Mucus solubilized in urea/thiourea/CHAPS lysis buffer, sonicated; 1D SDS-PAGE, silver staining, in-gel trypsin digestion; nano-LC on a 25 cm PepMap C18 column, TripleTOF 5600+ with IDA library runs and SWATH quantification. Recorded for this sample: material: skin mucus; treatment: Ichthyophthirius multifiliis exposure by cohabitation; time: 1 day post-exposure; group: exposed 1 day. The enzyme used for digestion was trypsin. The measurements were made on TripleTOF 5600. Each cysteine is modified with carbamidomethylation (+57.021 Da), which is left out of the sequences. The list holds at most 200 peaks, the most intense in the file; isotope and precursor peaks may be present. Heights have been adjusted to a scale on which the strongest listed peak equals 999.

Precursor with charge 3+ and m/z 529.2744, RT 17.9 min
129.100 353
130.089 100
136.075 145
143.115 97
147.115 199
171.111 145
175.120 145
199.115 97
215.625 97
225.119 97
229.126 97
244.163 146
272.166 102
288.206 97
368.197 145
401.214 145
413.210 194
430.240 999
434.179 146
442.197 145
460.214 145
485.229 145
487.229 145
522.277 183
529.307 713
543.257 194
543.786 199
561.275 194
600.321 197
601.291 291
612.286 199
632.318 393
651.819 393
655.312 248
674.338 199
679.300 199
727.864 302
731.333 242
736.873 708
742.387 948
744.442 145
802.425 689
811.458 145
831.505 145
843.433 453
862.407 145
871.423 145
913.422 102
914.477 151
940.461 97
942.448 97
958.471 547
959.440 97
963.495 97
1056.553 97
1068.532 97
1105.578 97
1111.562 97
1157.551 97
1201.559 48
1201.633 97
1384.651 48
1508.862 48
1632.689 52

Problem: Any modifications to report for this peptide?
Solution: No, none.

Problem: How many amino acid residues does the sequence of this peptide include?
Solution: Residues: 15.

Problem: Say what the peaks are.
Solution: y1 +R = 175.120 | y4 +PAS = 430.240 | y4^2 = 215.625 | y7 +PNT = 742.387 | y8 +T = 843.433 | y9 +D = 958.471 | y10^2 +K = 543.786 | y11^2 +D = 601.291 | y12^2 +T = 651.819 | y14^2 +GI = 736.873 | b2 +IG = 171.111 | y4-17 = 413.210 | y9-18 = 940.461 | y10-18 = 1068.532 | y14-18^2 = 727.864 | a2 = 143.115

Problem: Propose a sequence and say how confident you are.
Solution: IGITDKDTPNTPASR, 0.99